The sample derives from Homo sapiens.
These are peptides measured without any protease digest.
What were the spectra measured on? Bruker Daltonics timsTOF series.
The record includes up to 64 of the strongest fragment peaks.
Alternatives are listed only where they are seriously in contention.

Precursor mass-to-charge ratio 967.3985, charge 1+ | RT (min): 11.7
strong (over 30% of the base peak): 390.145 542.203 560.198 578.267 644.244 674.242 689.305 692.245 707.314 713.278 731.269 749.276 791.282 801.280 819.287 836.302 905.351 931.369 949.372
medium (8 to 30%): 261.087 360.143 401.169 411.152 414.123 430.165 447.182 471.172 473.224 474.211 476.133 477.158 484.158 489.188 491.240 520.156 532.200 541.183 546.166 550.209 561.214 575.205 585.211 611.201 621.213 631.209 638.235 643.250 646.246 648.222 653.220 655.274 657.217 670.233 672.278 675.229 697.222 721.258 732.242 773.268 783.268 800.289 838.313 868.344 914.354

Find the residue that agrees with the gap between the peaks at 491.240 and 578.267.
Gap of 87.027 observed, consistent with residue mass 87.032 for serine (S).

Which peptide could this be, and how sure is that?
MEESTNGSL, probability 99%

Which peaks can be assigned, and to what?
b2 at 261.09, STNG internal at 360.14, y5-H2O at 473.22, y5-NH3 at 474.21, b4 at 477.16, y5 at 491.24, b5-H2O at 560.20, y6 at 578.27, b6-H2O at 674.24, b6-NH3 at 675.23, y7-H2O at 689.31, b6 at 692.25, y7 at 707.31, b7-H2O at 731.27, b7-NH3 at 732.24, b7 at 749.28, b8-NH3 at 819.29, b8 at 836.30, parent-H2O at 949.37

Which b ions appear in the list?
b2, b4, b6, b7 and b8.

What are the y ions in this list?
y5, y6 and y7.

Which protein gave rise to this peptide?
Signal transducer and activator of transcription 1-alpha/beta (STAT1, P42224), residues 392 to 400.

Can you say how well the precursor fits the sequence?
Calculation gives m/z 967.4037, hence an error of -5.4 ppm.